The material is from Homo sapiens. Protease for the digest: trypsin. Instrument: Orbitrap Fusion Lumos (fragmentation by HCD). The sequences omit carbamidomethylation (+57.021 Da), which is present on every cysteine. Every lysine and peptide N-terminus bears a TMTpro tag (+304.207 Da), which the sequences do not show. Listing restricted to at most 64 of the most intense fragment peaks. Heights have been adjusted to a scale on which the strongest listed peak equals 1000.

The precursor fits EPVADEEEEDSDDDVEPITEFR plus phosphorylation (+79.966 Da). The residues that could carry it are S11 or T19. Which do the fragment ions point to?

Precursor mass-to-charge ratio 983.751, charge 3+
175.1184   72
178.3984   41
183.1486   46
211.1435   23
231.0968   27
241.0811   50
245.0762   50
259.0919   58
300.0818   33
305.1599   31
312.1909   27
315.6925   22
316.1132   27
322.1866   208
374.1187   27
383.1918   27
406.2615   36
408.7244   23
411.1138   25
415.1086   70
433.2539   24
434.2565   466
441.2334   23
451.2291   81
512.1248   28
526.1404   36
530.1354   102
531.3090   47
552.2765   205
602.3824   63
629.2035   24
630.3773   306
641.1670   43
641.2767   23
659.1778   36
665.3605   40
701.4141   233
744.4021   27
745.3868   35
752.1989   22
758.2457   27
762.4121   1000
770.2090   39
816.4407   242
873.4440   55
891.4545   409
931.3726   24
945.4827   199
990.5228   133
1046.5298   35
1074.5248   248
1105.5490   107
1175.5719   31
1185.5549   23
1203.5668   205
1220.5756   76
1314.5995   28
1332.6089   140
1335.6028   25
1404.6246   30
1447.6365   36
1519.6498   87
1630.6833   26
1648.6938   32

S11 fits y(4)+ at 552.2765, y(6)+ at 762.4121 and y(7)+ at 891.4545; the alternative, T19, fails to. It is on S11, making the peptide EPVADEEEEDS(+79.97)DDDVEPITEFR.

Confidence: 99%
Peak identities: 762.4121 y(6)+; 434.2565 b(1)+; 891.4545 y(7)+; 630.3773 b(3)+; 1074.5248 b(7)+; 816.4407 b(5)+; 701.4141 b(4)+; 322.1866 y(2)+; 1203.5668 b(8)+; 552.2765 y(4)+; 945.4827 b(6)+; 1332.6089 b(9)+; 990.5228 y(8)+; 1105.5490 y(9)+; 1519.6498 y(13)-H3PO4+; 451.2291 y(3)+; 1220.5756 y(10)+; 175.1184 y(1)+; 602.3824 a(3)+; 259.0919 EE internal; 873.4440 y(7)-H2O+; 241.0811 EE-H2O internal; 245.0762 DE internal; 531.3090 b(2)+; 183.1486 PI-CO internal; 665.3605 y(5)+; 1447.6365 b(10)+; 406.2615 a(1)+; 1046.5298 a(7)+; 745.3868 y(6)-NH3+; 1648.6938 y(14)-H3PO4+; 305.1599 y(2)-NH3+; 1175.5719 a(8)+; 1404.6246 y(12)-H3PO4+; 1314.5995 b(9)-H2O+; 231.0968 TE internal; 312.1909 PIT internal; 374.1187 DEE internal; 383.1918 PVAD internal; 316.1132 ADE internal; 744.4021 y(6)-H2O+; 1335.6028 y(11)+; 1185.5549 b(8)-H2O+; 641.2767 PVADEE internal; 211.1435 PI internal; 441.2334 EPIT internal